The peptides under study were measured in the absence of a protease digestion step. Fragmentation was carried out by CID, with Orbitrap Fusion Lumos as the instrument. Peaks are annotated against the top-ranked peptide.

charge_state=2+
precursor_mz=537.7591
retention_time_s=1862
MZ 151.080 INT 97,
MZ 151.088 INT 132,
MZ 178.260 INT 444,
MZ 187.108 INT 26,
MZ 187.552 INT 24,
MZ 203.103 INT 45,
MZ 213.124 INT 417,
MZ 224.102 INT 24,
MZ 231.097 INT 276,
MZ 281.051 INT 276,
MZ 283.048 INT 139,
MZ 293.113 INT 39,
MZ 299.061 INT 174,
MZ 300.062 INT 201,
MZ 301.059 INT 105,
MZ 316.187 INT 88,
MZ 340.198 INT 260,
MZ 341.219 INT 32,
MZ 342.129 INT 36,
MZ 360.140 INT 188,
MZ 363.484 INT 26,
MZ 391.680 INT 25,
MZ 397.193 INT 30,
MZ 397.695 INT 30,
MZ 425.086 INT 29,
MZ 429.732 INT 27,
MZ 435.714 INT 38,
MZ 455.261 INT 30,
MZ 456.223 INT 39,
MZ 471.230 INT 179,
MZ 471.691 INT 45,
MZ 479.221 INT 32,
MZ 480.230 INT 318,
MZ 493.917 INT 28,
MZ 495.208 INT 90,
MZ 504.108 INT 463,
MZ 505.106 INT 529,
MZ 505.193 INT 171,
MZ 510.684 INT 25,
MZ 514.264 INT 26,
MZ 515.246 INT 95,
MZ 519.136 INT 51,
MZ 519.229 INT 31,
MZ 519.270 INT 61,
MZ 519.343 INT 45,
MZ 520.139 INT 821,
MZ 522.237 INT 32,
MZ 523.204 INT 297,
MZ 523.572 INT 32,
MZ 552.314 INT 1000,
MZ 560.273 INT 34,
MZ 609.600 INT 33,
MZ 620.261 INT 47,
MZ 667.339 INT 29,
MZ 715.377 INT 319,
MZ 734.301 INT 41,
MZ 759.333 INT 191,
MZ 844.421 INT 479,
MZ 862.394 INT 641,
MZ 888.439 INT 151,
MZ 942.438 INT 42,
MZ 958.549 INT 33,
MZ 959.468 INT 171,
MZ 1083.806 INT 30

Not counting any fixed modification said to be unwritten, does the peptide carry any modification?
No, none to report.

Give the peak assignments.
- a2, 203.103
- y2, 213.124
- b2, 231.097
- internal EY, 293.113
- internal PNK, 340.198
- y3, 341.219
- b3-H2O, 342.129
- b3, 360.140
- y4, 455.261
- b8++, 480.230
- a4, 495.208
- b4-H2O, 505.193
- b4, 523.204
- y5, 552.314
- b5, 620.261
- y6, 715.377
- b6, 734.301
- y7, 844.421
- b7, 862.394

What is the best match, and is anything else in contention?
TEEYPNKPP 0.99

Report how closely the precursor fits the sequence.
The error is +0.7 ppm relative to the theoretical m/z of 537.7587.

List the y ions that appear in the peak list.
y2, y3, y4, y5, y6 and y7.